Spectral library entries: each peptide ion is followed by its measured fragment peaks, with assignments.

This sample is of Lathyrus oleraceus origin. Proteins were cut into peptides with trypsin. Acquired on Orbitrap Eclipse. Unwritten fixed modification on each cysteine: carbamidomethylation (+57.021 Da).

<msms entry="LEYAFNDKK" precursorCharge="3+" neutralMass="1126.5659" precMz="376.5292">
<mass>84.044 84.081 86.096 91.054 102.055 119.049 120.081 129.102 129.594 130.086 136.075 147.113 175.119 191.118 197.128 202.086 204.134 207.113 209.092 215.139 219.113 220.097 221.128 226.119 230.078 235.108 243.134 244.129 247.108 254.114 257.197 258.181 262.119 265.118 275.103 275.208 293.114 323.135 326.177 333.155 340.162 341.146 346.140 358.172 360.119 361.695 372.224 390.235 406.197 448.183 470.206 487.250 488.215 498.742 504.278 505.241 523.251 594.288 633.335 634.320 651.345 704.371 705.356 722.382</mass>
<RelativeIntensity>6 16 25 4 7 5 55 36 3 9 100 12 2 17 4 6 3 34 3 38 6 3 2 12 4 8 16 12 31 3 6 3 6 36 6 34 4 11 5 3 3 6 3 8 3 5 3 14 4 7 5 11 2 3 25 3 4 3 3 4 40 3 4 41</RelativeIntensity>
<ion>"immonium E-18" "immonium K-17" "immonium L/I" "" "immonium E" "" "immonium F" "y1-18" "y2-17^2" "y1-17" "immonium Y" "y1" "" "internal AF-28" "" "" "" "internal YA-28" "" "a2" "internal AF" "" "" "" "internal ND" "internal YA" "b2" "y4-17^2" "" "" "y2-18" "y2-17" "internal FN" "internal EY-28" "internal EY-18" "y2" "internal EY" "" "y5^2" "internal AFN" "" "" "" "internal NDK" "" "y6^2" "y3-18" "y3" "b3" "internal AFND" "" "y4-17" "" "y8-18^2" "y4" "internal FNDK" "" "" "y5-18" "y5-17" "y5" "y6-18" "y6-17" "y6"</ion>
</msms>
Match confidence: very strong, 99%

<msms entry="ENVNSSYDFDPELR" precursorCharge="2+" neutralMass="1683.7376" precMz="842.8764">
<mass>136.075 169.097 175.118 181.060 186.123 199.071 202.081 214.118 215.140 216.097 226.082 240.097 244.067 244.092 246.127 258.108 280.129 288.203 297.155 301.151 325.150 343.161 353.185 377.145 394.170 422.167 439.193 440.188 457.203 508.217 509.201 514.298 526.227 527.218 544.237 578.223 612.299 613.260 629.325 735.362 776.391 811.408 826.459 890.456 891.427 892.425 1054.485 1055.487 1124.510 1141.518 1142.519 1193.534 1210.545 1211.538 1228.548 1229.252 1229.551 1325.579 1326.579 1342.590 1343.594 1343.954 1442.653 1567.691</mass>
<RelativeIntensity>2 3 10 4 4 5 7 8 2 4 29 3 2 34 3 4 9 17 15 3 12 9 3 3 4 3 5 3 3 4 3 100 6 3 3 4 3 2 11 3 18 2 3 4 26 29 17 32 2 16 37 4 2 4 13 3 38 5 10 9 46 3 7 2</RelativeIntensity>
<ion>"immonium Y" "" "y1" "" "internal NV-28" "" "internal NS" "internal NV" "" "a2" "b2-18" "" "" "b2" "" "" "" "y2" "" "internal VNS" "b3-18" "b3" "" "" "" "" "b4-18" "" "b4" "" "" "y4" "b5-18" "" "b5" "" "y5-17" "b6-18" "y5" "" "y6" "" "" "" "y7" "" "y8" "" "" "y9" "" "" "y10-18" "" "y10" "" "" "" "" "y11" "" "" "" ""</ion>
</msms>
Match confidence: very strong, 99%

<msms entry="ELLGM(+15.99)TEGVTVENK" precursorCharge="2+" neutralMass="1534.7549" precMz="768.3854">
<mass>124.039 129.102 130.086 147.113 197.128 205.064 215.139 225.123 226.119 243.134 244.130 261.156 288.102 306.112 318.149 338.208 356.218 372.188 373.173 390.199 395.230 401.186 413.240 417.145 419.197 479.747 489.268 530.232 542.266 549.776 553.265 558.781 562.270 581.775 590.315 597.309 606.318 615.320 625.304 638.317 643.314 647.323 689.383 718.375 727.377 746.405 750.375 754.345 773.351 811.366 829.377 857.436 875.447 958.484 976.496 1029.494 1059.533 1098.543 1116.553 1123.531 1162.541 1180.552 1229.636 1293.636</mass>
<RelativeIntensity>7 17 5 9 17 9 100 23 7 66 8 44 5 6 8 20 6 33 5 45 37 7 5 6 6 7 31 5 19 7 13 8 8 15 80 6 7 11 10 14 9 17 13 7 8 86 5 7 7 6 6 9 52 15 100 5 13 5 60 21 11 98 16 21</RelativeIntensity>
<ion>"" "y1-18" "y1-17" "y1" "" "internal GM(+15.99)" "a2" "b2-18" "" "b2" "y2-17" "y2" "internal GM(+15.99)T-18" "internal GM(+15.99)T" "internal LGM(+15.99)" "b3-18" "b3" "y3-18" "y3-17" "y3" "b4-18" "" "b4" "" "internal LGM(+15.99)T" "y9-18^2" "y4" "" "b5-18" "" "y10-18^2" "" "y10^2" "y11-18^2" "y5" "" "" "y12-64^2" "" "y12-18^2" "b6-18" "y12^2" "y6" "" "" "y7" "" "" "" "" "b8-18" "y8-18" "y8" "y9-18" "y9" "b10-18" "y10-64" "" "y11-64" "y10" "y11-18" "y11" "y12-64" "y12"</ion>
</msms>
Match confidence: very strong, 99%

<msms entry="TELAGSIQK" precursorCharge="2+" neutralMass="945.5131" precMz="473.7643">
<mass>84.044 84.081 86.096 101.071 102.055 115.086 120.081 127.086 129.065 129.102 130.086 136.075 140.070 141.066 145.097 147.113 155.081 157.097 157.133 159.076 168.065 170.045 173.092 173.129 175.119 185.092 185.128 197.128 200.103 203.103 213.087 215.139 231.098 239.150 240.135 242.150 257.161 258.145 275.172 283.178 301.189 303.214 311.172 329.183 344.183 388.256 402.191 411.195 414.273 418.241 419.710 424.257 532.309 547.285 560.779 596.297 603.347 660.364 660.826 716.432 762.367 789.411 845.473 890.460</mass>
<RelativeIntensity>15 13 26 13 8 3 5 3 6 23 8 5 23 4 3 11 7 12 4 3 9 6 3 3 7 14 4 5 4 100 8 5 85 4 10 6 9 18 19 4 4 10 10 9 10 6 4 4 3 6 6 4 38 11 5 3 55 15 4 77 4 9 4 13</RelativeIntensity>
<ion>"immonium E-18" "immonium K-17" "immonium L/I" "immonium Q" "immonium E" "" "" "" "internal AG" "y1-18" "y1-17" "" "" "" "" "y1" "" "" "internal LA-28" "" "" "" "" "" "" "" "internal LA" "" "" "a2" "b2-18" "" "b2" "" "" "internal IQ" "y2-18" "y2-17" "y2" "" "" "" "internal SIQ-18" "internal SIQ" "b3" "y3" "" "" "" "" "" "" "y5" "" "" "" "y6" "" "" "y7" "" "" "y8" ""</ion>
</msms>
Match confidence: very strong, 99%

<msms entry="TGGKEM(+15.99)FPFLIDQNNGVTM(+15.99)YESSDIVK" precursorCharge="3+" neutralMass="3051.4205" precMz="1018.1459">
<mass>120.080 129.101 130.085 147.112 186.123 217.133 244.092 245.128 246.181 249.090 286.115 301.188 344.192 358.212 359.265 432.702 455.225 472.181 473.238 474.295 492.237 506.234 529.202 548.778 561.324 562.776 586.322 594.776 620.274 648.355 703.341 739.345 749.332 767.339 777.398 830.280 864.390 883.418 940.463 947.457 983.467 1000.476 1011.459 1023.495 1024.484 1060.540 1087.496 1096.547 1106.534 1124.544 1173.632 1188.545 1223.619 1237.624 1280.639 1281.626 1287.612 1288.633 1344.634 1352.660 1394.673 1458.668 1508.719 1572.723</mass>
<RelativeIntensity>6 15 7 14 6 11 10 14 18 7 6 7 6 18 10 7 7 6 10 7 13 13 8 9 14 19 11 7 15 37 21 10 8 56 31 5 6 9 58 11 7 6 38 16 7 14 28 11 9 100 12 94 6 26 17 8 12 9 29 14 9 12 6 9</RelativeIntensity>
<ion>"immonium F" "y1-18" "y1-17" "y1" "internal GK" "internal FP-28" "internal DQ" "internal FP" "y2" "internal TM(+15.99)" "internal NNG" "" "b4" "internal PFL" "y3" "b8^2" "b5-18" "internal DQNN" "b5" "y4" "" "b9^2" "" "" "y5" "b10^2" "internal PFLID" "y10^2" "b6" "y6" "b7-64" "a7" "b7-18" "b7" "y7" "" "b8" "b16^2" "y8" "b9-64" "b18^2" "" "b9" "y9-64" "" "b10-64" "y9" "a10" "b10-18" "b10" "b11-64" "y10" "y11-64" "b11" "y12-64" "" "y11" "" "y12" "b12" "y13-64" "y13" "y14-64" "y14"</ion>
</msms>
Match confidence: very strong, 99%

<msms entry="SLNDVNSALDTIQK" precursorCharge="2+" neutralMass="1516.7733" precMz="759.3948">
<mass>129.102 130.086 147.113 173.129 184.072 187.108 187.144 201.123 202.082 212.066 213.051 228.135 230.078 255.171 257.162 258.145 275.172 301.152 315.167 329.146 343.162 384.190 388.256 397.210 398.168 412.184 413.174 430.194 445.243 484.242 489.304 494.227 501.267 511.252 512.246 529.262 584.269 585.262 602.276 604.331 697.343 715.362 717.416 751.384 788.453 789.455 858.473 875.484 876.487 936.471 971.505 972.510 973.503 989.526 990.529 1072.563 1088.594 1089.598 1187.612 1203.623 1204.624 1301.639 1317.666 1318.669</mass>
<RelativeIntensity>5 6 8 79 3 3 9 24 9 3 3 4 26 3 8 10 17 4 8 18 4 3 12 3 4 9 6 38 5 12 18 4 9 6 5 5 5 4 3 20 5 4 20 7 18 19 3 23 40 5 4 14 16 58 100 5 11 28 3 7 24 5 5 22</RelativeIntensity>
<ion>"y1-18" "y1-17" "y1" "a2" "internal NS-18" "" "" "b2" "internal NS" "" "" "internal LN" "internal ND" "" "y2-18" "y2-17" "y2" "internal VNS" "b3" "internal NDV" "internal LND" "" "y3" "" "" "b4-18" "" "b4" "" "" "y4" "" "a5" "b5-18" "" "b5" "" "" "" "y5" "" "" "y6" "" "y7" "" "" "y8" "" "" "" "y9-17" "" "y9" "" "" "y10" "" "" "y11" "" "" "y12" ""</ion>
</msms>
Match confidence: very strong, 99%